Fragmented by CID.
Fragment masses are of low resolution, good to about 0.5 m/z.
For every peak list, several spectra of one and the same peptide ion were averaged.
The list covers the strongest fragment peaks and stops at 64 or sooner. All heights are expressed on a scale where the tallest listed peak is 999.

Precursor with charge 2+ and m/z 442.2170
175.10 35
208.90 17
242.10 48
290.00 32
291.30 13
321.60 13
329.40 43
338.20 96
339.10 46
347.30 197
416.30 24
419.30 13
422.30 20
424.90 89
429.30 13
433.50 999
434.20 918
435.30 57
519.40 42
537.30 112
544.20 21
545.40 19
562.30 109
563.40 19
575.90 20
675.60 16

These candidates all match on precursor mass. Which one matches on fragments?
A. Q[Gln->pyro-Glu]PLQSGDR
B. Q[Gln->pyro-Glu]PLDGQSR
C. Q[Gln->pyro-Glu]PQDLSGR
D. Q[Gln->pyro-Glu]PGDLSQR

Option: A; peptide: Q[Gln->pyro-Glu]PLQSGDR. A count of matched b and y ions gives 9 for A, 5 for B, 4 for C and 4 for D.

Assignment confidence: almost certain
Peak labels: [(175.10, "y1"), (290.00, "y2"), (347.30, "y3"), (434.20, "y4"), (562.30, "y5"), (338.20, "y6^2"), (537.30, "b5"), (416.30, "y4-H2O"), (544.20, "y5-H2O"), (519.40, "b5-H2O"), (433.50, "precursor-H2O^2"), (435.30, "y4 iso1"), (563.40, "y5 iso1")]